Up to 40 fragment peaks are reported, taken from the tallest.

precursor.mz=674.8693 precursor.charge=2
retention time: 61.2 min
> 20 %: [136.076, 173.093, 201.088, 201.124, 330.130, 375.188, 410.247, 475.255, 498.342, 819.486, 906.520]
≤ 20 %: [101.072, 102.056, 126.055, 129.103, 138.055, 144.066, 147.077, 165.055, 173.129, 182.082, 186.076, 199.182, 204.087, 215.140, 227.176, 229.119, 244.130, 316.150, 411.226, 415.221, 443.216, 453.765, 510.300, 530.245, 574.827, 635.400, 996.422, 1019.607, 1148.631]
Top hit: AEELSPSHPIRL - secure
Mods: none | Calculated monoisotopic mass: 1347.7147 Da | Cleavages seen: 6 of 11 | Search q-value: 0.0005 | Source protein: 14-3-3 domain-containing protein (NEMVEDRAFT_v1g165473, A7S252) | Precursor neutral mass: 1347.724 Da
Peak annotations: 102.056 -> immonium E, 173.093 -> a2, 173.129 -> LS-CO internal, 201.088 -> b2, 201.124 -> LS internal, 330.130 -> b3, 410.247 -> y7^2, 415.221 -> a4, 443.216 -> b4, 453.765 -> y8^2, 498.342 -> y4, 510.300 -> y9^2, 530.245 -> b5, 574.827 -> y10^2, 635.400 -> y5, 819.486 -> y7, 906.520 -> y8, 1019.607 -> y9

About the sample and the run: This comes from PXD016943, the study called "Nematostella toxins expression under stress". Species: Nematostella vectensis. Sample details: material: whole polyps (3 females pooled); strain: North Carolina population; treatment: control (20 °C, normal conditions). Proteolysis: trypsin. The instrument was Q Exactive, and the fragmentation method was HCD.